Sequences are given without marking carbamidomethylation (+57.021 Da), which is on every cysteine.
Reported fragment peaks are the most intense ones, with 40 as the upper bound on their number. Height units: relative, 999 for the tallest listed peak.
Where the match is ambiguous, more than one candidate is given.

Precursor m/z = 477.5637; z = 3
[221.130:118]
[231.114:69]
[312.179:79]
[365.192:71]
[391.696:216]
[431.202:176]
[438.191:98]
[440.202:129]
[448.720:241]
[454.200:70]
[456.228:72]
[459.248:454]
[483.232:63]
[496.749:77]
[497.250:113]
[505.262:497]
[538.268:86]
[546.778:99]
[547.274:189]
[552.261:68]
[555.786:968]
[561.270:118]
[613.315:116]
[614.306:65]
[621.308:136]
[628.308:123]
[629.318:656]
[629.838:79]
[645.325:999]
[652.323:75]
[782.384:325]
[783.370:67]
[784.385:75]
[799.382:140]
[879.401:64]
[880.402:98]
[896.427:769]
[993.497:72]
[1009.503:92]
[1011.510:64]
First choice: [+42.0106]-MFTINHWFHR 99%
Modifications: acetylation on the N-terminus
Chemical formula: C68H91N19O14S
Monoisotopic mass: 1429.6714 Da
Precursor error: -1.5 ppm
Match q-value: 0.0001
Labelled peaks:
[221.130:118] = unknown
[231.114:69] = unknown
[312.179:79] = y2
[365.192:71] = int INH
[391.696:216] = y5^2
[431.202:176] = unknown
[438.191:98] = int NHW
[440.202:129] = y6-17^2
[448.720:241] = y6^2
[454.200:70] = unknown
[456.228:72] = unknown
[459.248:454] = y3
[483.232:63] = unknown
[496.749:77] = y7-17^2
[497.250:113] = unknown
[505.262:497] = y7^2
[538.268:86] = unknown
[546.778:99] = y8-18^2
[547.274:189] = y8-17^2
[552.261:68] = unknown
[555.786:968] = y8^2
[561.270:118] = unknown
[613.315:116] = unknown
[614.306:65] = unknown
[621.308:136] = unknown
[628.308:123] = y4-17
[629.318:656] = y9^2
[629.838:79] = unknown
[645.325:999] = y4
[652.323:75] = unknown
[782.384:325] = y5
[783.370:67] = unknown
[784.385:75] = unknown
[799.382:140] = unknown
[879.401:64] = y6-17
[880.402:98] = unknown
[896.427:769] = y6
[993.497:72] = unknown
[1009.503:92] = y7
[1011.510:64] = unknown

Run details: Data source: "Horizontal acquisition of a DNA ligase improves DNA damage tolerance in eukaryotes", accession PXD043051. The origin of the sample is Adineta vaga. Sample conditions: material: whole animal soluble protein extract. The proteins had been digested by trypsin. Mass spectrometer used: timsTOF Pro.